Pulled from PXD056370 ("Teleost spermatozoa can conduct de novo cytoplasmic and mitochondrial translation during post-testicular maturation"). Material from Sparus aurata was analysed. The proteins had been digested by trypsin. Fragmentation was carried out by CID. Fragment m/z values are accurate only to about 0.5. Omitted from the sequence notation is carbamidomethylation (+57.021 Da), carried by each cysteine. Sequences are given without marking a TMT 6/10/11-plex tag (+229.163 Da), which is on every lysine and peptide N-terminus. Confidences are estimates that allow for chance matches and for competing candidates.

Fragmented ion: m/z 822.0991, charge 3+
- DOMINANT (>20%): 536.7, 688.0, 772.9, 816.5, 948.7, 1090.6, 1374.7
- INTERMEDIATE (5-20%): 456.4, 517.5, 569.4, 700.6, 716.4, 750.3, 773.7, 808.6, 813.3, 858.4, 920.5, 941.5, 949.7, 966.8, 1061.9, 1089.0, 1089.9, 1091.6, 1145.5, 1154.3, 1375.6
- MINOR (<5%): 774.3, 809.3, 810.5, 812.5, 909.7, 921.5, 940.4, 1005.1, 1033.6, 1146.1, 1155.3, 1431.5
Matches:
1. LDSPVVSYPPFPGNEANYLR (confidence 0.30)
Fragment matches: 517.5 = y9++ or a3 | 688.0 = y12++ | 716.4 = b11++ | 812.5 = a6 | 816.5 = prec-H2O+++ | 941.5 = b16-H2O++ | 1033.6 = y9 | 1061.9 = y19++ | 1089.0 = b18++ | 1090.6 = b8 | 1091.6 = b8 iso1 | 1374.7 = y12 | 1375.6 = y12 iso1